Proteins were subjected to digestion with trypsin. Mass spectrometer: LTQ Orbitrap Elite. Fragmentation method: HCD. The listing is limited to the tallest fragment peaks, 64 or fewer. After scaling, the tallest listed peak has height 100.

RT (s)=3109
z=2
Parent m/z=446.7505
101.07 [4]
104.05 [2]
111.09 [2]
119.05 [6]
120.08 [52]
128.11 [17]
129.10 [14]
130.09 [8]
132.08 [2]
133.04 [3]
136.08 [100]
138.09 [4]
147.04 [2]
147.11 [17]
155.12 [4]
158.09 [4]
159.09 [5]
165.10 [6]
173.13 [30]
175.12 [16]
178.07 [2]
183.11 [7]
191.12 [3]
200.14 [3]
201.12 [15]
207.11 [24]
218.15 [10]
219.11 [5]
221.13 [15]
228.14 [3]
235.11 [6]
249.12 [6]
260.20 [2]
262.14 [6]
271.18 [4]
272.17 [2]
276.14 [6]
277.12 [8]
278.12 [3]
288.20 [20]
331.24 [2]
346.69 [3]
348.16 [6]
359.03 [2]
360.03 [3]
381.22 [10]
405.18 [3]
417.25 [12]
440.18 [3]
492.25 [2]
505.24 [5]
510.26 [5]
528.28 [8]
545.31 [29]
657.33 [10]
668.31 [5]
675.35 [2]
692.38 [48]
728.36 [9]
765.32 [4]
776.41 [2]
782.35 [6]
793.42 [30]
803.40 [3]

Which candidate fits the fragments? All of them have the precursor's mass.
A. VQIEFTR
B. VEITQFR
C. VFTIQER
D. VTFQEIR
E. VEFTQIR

(D)
Matched b and y ions stand at 3 for A, 2 for B, 3 for C, 8 for D and 3 for E.

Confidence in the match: 0.99
What each peak is:
mz,ion
175.12,y1
288.20,y2
417.25,y3
545.31,y4
692.38,y5
346.69,y5²⁺
793.42,y6
201.12,b2
158.09,y1-NH3
271.18,y2-NH3
528.28,y4-NH3
675.35,y5-NH3
183.11,b2-H2O
173.13,a2
221.13,int. TF-CO
249.12,int. TF
276.14,int. FQ
405.18,int. FQE
101.07,Imm-Q
120.08,Imm-F
Apparently also in the isolation window: YAFEYAK [z=2] - y1 147.11, y2 218.15, b2 235.11, y3 381.22, y4 510.26, y5 657.33, y6 728.36